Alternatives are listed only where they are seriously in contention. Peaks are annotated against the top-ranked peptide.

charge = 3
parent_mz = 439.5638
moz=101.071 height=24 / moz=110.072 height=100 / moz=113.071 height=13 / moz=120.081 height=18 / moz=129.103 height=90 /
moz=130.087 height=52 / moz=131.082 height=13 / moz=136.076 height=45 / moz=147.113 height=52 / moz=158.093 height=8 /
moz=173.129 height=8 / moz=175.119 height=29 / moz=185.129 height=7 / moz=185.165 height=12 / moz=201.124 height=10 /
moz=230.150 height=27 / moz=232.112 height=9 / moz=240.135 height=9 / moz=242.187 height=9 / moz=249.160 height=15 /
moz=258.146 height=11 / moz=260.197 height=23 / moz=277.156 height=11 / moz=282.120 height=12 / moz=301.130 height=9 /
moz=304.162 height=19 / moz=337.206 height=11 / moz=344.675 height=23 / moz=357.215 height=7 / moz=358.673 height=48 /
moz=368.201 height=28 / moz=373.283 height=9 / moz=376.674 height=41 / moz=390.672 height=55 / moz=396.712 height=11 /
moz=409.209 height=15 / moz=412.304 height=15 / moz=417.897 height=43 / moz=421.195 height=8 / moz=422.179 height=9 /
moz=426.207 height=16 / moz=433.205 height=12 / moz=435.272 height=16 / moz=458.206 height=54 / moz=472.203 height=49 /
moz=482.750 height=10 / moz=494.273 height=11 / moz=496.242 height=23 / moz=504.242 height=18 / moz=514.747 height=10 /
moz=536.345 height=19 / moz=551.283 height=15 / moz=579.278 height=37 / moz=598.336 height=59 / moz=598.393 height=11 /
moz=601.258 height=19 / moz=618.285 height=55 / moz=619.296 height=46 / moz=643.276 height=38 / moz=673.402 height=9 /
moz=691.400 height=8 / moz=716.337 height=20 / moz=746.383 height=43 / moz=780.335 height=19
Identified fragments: no ion series assigned
Suggested sequence: not identified
Observed mass: 1315.670 Da

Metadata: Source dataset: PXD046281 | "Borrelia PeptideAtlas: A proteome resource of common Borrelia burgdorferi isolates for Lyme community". The sample was sourced from Borreliella burgdorferi. Recorded for this sample: run type: fraction series; strain: B31-5A4; extract: total proteome, high pH reversed-phase fractionation; fraction: fraction 12.